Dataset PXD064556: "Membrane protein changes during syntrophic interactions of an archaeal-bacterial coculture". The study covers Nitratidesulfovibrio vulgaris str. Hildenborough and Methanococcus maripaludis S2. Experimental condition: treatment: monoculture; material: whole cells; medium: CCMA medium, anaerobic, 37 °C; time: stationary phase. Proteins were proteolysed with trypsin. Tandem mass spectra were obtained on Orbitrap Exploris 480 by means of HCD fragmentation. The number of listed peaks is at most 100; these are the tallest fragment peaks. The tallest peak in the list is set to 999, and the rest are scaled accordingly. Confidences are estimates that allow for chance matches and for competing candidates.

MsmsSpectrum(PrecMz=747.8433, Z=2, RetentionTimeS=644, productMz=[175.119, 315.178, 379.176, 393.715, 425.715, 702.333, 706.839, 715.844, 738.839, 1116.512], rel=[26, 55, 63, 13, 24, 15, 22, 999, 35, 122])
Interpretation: MAAGAGADRISDGM[Oxidation]R
How sure: weak
Observed mass: 1493.672 Da
Ions assigned: 175.119 -> y1 | 315.178 -> y3-CH4SO | 379.176 -> y3 | 393.715 -> y7-CH4SO(2+) | 425.715 -> y7(2+) | 715.844 -> p-CH4SO(2+) | 738.839 -> p-H2O(2+) | 1116.512 -> b12